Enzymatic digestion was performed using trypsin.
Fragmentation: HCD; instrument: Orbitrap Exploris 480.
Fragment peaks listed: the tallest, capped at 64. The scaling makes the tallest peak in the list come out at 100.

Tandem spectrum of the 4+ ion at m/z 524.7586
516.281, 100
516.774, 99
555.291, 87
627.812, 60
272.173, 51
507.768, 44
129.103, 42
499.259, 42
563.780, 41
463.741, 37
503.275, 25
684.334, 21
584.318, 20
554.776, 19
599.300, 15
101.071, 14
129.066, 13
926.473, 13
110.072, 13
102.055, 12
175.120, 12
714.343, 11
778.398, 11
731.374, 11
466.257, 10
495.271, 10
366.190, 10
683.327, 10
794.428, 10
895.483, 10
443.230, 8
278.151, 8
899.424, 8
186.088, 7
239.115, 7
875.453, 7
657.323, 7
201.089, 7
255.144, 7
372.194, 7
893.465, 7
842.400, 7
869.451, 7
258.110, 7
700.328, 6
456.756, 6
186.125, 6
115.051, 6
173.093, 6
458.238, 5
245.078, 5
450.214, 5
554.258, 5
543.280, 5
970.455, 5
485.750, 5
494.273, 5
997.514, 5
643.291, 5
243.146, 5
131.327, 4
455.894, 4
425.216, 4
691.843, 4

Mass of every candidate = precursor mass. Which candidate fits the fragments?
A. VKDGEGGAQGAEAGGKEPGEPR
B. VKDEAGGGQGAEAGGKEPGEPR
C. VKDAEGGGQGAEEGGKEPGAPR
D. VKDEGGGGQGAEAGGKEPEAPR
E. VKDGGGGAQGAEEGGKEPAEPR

B (VKDEAGGGQGAEAGGKEPGEPR).

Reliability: 98%
Assignments: immonium Q = 101.071, immonium E = 102.055, int. GG = 115.051, int. AG = 129.066, int. EA-CO = 173.093, y1 = 175.120, int. GQ = 186.088, int. GK = 186.125, int. EA = 201.089, int. GGK = 243.146, int. DE = 245.078, y2-NH3 = 255.144, int. EAG = 258.110, y2 = 272.173, y5(2+) = 278.151, b10(2+) = 450.214, y4 = 458.238, y9(2+) = 463.741, y10(2+) = 499.259, b5 = 543.280, y11-H2O(2+) = 554.776, y5 = 555.291, y11(2+) = 563.780, y12(2+) = 599.300, y13(2+) = 627.812, b7 = 657.323, y14-NH3(2+) = 683.327, y6 = 684.334, y14(2+) = 691.843, b8 = 714.343, b9 = 842.400, y8 = 869.451, b10 = 899.424, y9 = 926.473, b11 = 970.455, y10 = 997.514